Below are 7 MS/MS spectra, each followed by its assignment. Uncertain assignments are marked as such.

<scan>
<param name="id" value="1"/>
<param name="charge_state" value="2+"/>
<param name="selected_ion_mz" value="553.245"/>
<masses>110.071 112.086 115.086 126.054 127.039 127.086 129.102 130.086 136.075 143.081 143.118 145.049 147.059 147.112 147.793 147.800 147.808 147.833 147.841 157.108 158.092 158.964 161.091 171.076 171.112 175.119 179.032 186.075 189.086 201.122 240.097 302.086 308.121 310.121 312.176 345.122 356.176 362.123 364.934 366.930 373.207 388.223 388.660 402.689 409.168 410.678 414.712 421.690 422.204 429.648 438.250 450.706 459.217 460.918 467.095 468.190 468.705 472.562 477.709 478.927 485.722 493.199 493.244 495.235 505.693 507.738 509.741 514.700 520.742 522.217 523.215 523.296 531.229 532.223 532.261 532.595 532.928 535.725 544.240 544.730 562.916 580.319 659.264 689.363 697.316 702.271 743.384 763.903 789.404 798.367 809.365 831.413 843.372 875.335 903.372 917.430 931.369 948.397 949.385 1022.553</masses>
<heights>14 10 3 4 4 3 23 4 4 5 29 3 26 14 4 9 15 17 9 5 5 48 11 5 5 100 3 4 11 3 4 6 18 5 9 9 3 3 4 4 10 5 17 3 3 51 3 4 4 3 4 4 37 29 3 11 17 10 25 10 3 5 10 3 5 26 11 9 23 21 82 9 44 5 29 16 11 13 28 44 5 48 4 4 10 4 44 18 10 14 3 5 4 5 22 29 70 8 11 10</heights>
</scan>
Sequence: GIDTPQC(cam)HR + a sodium ion in place of a proton (+21.982 Da) (site open) - high
Peaks accounted for: 110.071 imm. H, 112.086 imm. R-NH3, 143.118 a2, 157.108 y1-H2O, 158.092 y1-NH3, 171.112 b2, 175.119 y1, 308.121 b3, 312.176 y2, 409.168 b4, 468.190 y7++, 544.240 precursor-H2O++, 544.730 precursor-NH3++, 697.316 y5, 798.367 y6, 903.372 a8, 931.369 b8

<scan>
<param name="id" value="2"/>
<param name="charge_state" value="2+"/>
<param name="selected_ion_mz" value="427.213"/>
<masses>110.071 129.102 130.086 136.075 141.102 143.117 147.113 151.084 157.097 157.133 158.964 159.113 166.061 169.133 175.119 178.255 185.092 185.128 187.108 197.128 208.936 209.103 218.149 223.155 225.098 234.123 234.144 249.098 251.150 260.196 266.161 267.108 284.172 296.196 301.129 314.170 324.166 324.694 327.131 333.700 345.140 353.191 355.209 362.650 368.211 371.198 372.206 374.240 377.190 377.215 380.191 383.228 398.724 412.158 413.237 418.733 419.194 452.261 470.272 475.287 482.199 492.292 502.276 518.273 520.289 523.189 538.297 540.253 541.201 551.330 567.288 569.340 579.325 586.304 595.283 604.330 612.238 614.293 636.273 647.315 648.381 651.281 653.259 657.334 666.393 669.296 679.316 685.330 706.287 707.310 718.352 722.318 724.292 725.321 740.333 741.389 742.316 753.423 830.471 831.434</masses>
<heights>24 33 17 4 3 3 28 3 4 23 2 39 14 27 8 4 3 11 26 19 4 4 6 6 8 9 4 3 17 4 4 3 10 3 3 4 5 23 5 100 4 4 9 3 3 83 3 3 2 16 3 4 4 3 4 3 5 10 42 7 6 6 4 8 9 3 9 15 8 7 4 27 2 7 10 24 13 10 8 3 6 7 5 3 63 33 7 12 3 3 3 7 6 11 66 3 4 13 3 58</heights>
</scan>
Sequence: LAEYHAK, carrying a sodium ion in place of a proton (+21.982 Da) at an undetermined site - high
Peaks accounted for: 110.071 imm. H, 129.102 y1-H2O, 130.086 y1-NH3, 136.075 imm. Y, 147.113 y1, 157.133 a2, 185.128 b2, 218.149 y2, 355.209 y3, 518.273 y4, 523.189 int. AE(na)YH, 636.273 b5, 651.281 y5-H2O, 669.296 y5, 679.316 a6, 707.310 b6, 722.318 y6-H2O, 740.333 y6

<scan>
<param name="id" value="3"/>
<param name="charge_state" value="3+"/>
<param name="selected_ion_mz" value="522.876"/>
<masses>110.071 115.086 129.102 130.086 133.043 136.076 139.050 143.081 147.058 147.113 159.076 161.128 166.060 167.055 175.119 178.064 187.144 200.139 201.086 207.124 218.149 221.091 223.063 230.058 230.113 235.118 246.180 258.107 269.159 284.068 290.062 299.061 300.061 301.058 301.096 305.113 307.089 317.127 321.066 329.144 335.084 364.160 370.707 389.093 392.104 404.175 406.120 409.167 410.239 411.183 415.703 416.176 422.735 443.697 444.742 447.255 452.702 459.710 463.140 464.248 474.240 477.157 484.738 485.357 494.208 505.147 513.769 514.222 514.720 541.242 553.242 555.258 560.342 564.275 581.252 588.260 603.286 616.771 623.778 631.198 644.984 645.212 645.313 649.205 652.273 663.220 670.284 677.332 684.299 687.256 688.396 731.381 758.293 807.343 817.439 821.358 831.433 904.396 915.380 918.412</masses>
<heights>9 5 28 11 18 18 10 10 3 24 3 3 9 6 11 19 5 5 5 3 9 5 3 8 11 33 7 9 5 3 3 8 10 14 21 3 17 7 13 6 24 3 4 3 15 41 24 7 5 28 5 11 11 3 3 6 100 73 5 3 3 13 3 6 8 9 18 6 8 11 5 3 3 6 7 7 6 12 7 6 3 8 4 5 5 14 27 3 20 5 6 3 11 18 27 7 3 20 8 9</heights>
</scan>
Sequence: C(cam)C(pam)AAADPHEC(cam)YAK - moderate
Peaks accounted for: 110.071 imm. H, 129.102 y1-H2O, 130.086 y1-NH3, 133.043 a1, 136.076 imm. Y, 147.113 y1, 200.139 y2-H2O, 218.149 y2, 258.107 int. AAD, 307.089 a2, 317.127 int. C(pam)AA, 329.144 int. AAAD, 335.084 b2, 364.160 int. PHE, 404.175 y6++, 406.120 b3, 443.697 y7-H2O++, 452.702 y7++, 477.157 b4, 541.242 y4, 581.252 y10++, 616.771 y11++, 645.212 b6-H2O, 652.273 y5-H2O, 663.220 b6, 670.284 y5, 687.256 int. PHEC(cam)Y, 758.293 int. PHEC(cam)YA, 807.343 y6, 904.396 y7

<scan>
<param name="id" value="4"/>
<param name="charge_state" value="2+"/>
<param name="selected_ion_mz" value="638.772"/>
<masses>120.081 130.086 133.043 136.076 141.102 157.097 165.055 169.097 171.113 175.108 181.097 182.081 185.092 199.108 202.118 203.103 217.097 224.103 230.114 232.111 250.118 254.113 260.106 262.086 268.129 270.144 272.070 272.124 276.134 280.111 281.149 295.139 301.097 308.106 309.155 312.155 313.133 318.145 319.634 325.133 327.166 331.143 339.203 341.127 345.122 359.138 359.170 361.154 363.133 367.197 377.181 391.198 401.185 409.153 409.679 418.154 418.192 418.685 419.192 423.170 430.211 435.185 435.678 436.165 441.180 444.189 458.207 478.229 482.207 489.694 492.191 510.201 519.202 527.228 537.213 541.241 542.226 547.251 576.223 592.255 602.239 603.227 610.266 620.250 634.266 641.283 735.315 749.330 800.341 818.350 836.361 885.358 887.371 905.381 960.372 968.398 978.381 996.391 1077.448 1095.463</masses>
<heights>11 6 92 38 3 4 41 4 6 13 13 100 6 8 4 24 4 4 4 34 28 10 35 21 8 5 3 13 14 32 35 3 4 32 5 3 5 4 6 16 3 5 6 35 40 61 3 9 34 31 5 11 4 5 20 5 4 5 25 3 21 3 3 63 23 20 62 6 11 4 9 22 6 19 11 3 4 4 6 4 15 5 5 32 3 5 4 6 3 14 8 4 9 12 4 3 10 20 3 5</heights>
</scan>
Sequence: TTC(cam)FQPTC(cam)VY - very high
Peaks accounted for: 120.081 imm. F, 133.043 imm. C(cam), 136.076 imm. Y, 175.108 a2, 182.081 y1, 185.092 b2-H2O, 203.103 b2, 281.149 y2, 309.155 int. QPT-H2O, 327.166 int. QPT, 341.127 int. PTC(cam)-H2O, 345.122 b3-H2O, 359.138 int. PTC(cam), 361.154 int. TC(cam)V, 363.133 b3, 409.153 int. TC(cam)F, 423.170 y3-H2O, 436.165 int. C(cam)FQ, 441.180 y3, 458.207 int. PTC(cam)V, 482.207 a4, 492.191 b4-H2O, 510.201 b4, 537.213 int. TC(cam)FQ, 542.226 y4, 620.250 b5-H2O, 735.315 b6, 749.330 y6-H2O, 818.350 b7-H2O, 836.361 b7, 968.398 a8, 978.381 b8-H2O, 996.391 b8, 1077.448 b9-H2O, 1095.463 b9

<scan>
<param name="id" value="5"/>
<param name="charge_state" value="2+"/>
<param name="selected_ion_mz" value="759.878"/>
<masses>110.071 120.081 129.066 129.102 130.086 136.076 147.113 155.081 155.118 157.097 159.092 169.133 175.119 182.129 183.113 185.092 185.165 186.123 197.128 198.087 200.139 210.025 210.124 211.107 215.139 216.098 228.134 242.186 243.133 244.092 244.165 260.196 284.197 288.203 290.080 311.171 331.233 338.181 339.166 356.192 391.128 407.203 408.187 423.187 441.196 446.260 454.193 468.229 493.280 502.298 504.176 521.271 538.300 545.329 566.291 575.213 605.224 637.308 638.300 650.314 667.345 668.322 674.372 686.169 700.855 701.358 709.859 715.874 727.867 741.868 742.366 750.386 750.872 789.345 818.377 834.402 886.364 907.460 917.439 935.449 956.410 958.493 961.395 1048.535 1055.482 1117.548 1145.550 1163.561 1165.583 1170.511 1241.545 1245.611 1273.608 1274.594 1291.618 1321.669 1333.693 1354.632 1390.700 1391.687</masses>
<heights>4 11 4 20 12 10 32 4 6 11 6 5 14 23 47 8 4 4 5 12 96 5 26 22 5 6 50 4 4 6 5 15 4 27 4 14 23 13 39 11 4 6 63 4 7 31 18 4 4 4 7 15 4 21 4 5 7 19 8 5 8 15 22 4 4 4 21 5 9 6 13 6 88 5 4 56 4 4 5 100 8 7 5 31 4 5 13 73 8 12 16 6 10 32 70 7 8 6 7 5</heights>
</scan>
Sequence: QVQS(fo)LTC(cam)EVDALK - high
Peaks accounted for: 129.102 y1-H2O, 130.086 y1-NH3, 147.113 y1, 197.128 int. LT-H2O, 200.139 a2, 210.124 b2-H2O, 211.107 b2-NH3, 215.139 int. LT, 216.098 int. QS(fo)-CO, 228.134 b2, 242.186 y2-H2O, 244.092 int. QS(fo), 260.196 y2, 290.080 int. C(cam)E, 331.233 y3, 338.181 b3-H2O, 339.166 b3-NH3, 356.192 b3, 391.128 int. TC(cam)E, 446.260 y4, 454.193 b4-NH3, 468.229 y8++, 504.176 int. C(cam)EVD, 545.329 y5, 566.291 b5-H2O, 637.308 y11-H2O++, 667.345 b6-H2O, 668.322 b6-NH3, 674.372 y6, 750.872 precursor-H2O++, 834.402 y7, 917.439 y8-H2O, 935.449 y8, 956.410 b8-H2O, 1048.535 y9, 1055.482 b9-H2O, 1145.550 y10-H2O, 1163.561 y10, 1170.511 b10-H2O, 1241.545 b11-H2O, 1273.608 y11-H2O, 1274.594 y11-NH3, 1291.618 y11, 1354.632 b12-H2O

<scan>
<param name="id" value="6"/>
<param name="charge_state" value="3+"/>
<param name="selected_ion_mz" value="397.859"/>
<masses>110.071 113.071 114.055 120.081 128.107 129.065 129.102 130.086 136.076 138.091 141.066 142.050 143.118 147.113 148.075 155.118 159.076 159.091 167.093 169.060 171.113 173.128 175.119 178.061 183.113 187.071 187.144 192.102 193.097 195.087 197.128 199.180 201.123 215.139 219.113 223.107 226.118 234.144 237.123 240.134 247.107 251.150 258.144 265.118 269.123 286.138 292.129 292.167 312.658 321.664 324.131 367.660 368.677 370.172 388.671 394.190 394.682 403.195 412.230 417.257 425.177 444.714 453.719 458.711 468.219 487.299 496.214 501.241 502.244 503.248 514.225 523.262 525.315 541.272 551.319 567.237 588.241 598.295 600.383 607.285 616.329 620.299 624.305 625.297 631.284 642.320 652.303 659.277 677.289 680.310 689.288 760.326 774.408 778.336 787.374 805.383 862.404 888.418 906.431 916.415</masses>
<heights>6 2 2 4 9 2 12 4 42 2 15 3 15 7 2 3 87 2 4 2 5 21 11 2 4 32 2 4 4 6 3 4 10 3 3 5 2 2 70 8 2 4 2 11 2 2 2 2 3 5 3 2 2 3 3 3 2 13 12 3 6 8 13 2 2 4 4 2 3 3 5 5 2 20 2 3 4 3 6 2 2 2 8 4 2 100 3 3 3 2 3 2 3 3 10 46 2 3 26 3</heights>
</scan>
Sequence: DAVTYTEH(cam)AK - moderate
Peaks accounted for: 110.071 imm. H, 129.102 y1-H2O, 130.086 y1-NH3, 136.076 imm. Y, 143.118 int. AV-CO, 147.113 y1, 159.076 a2, 169.060 b2-H2O, 171.113 int. AV, 187.071 b2, 201.123 y2-NH3, 237.123 int. TY-CO, 247.107 int. TY-H2O, 258.144 a3, 265.118 int. TY, 286.138 b3, 312.658 y5-H2O++, 321.664 y5++, 324.131 int. EH(cam), 394.190 y6-H2O++, 394.682 y6-NH3++, 403.195 y6++, 412.230 y3, 425.177 int. TEH(cam), 444.714 y7-H2O++, 453.719 y7++, 496.214 int. TEH(cam)A, 503.248 y8++, 514.225 b9-H2O++, 523.262 y4-H2O, 541.272 y4, 588.241 int. YTEH(cam), 624.305 y5-H2O, 625.297 y5-NH3, 642.320 y5, 787.374 y6-H2O, 805.383 y6, 888.418 y7-H2O, 906.431 y7

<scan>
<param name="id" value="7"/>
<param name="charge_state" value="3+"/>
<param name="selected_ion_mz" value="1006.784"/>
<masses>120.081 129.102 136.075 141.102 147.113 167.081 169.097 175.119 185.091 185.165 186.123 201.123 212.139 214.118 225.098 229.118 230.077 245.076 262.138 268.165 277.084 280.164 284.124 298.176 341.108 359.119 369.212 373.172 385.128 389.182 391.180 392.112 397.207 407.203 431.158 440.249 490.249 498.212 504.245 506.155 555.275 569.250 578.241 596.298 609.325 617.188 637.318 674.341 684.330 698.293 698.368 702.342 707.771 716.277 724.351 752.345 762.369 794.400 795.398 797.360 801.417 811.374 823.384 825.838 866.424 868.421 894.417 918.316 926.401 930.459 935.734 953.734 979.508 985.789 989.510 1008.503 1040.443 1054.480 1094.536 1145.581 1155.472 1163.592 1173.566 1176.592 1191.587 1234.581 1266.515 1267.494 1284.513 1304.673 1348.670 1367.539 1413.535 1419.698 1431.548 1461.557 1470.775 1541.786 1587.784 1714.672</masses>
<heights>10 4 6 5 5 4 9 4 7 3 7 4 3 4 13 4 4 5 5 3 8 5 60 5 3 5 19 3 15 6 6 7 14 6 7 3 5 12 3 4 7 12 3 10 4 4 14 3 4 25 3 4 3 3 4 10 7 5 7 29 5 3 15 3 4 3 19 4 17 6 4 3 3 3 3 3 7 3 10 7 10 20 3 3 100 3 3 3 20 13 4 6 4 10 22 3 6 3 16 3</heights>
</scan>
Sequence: SHC(cam)IAEVENDEM(ox)PADLPSLAADFVES(fo)K - high
Peaks accounted for: 120.081 imm. F, 129.102 y1-H2O, 141.102 int. PA-CO, 147.113 y1, 167.081 int. PS-H2O, 169.097 int. PA, 185.091 int. PS, 201.123 int. SL, 225.098 b2, 229.118 int. EV, 230.077 int. ND, 245.076 int. DE, 262.138 y2, 277.084 int. EM(ox), 280.164 int. LPS-H2O, 284.124 int. PAD, 298.176 int. LPS, 341.108 int. END-H2O, 359.119 int. END, 369.212 int. PSLA, 373.172 y3-H2O, 385.128 b3, 391.180 y3, 392.112 int. DEM(ox), 397.207 int. PADL, 431.158 int. M(ox)PAD, 440.249 int. PSLAA, 490.249 y4, 498.212 b4, 506.155 int. NDEM(ox), 555.275 int. PSLAAD, 569.250 b5, 578.241 b10++, 596.298 y11++, 637.318 y5, 698.293 b6, 707.771 b12-NH3++, 716.277 b12++, 752.345 y6, 794.400 y15++, 797.360 b7, 823.384 y7, 894.417 y8, 926.401 b8, 1040.443 b9, 1094.536 y10, 1155.472 b10, 1191.587 y11, 1267.494 b11-NH3, 1284.513 b11, 1304.673 y12, 1413.535 b12-H2O, 1419.698 y13, 1431.548 b12, 1587.784 y15, 1714.672 b15

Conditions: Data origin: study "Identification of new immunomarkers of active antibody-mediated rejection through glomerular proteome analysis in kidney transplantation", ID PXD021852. Source organism: Homo sapiens. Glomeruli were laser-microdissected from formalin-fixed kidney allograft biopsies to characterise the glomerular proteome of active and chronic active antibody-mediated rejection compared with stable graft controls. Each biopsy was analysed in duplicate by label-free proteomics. Peptides were produced with trypsin as the protease. Instrument: Orbitrap Fusion Lumos.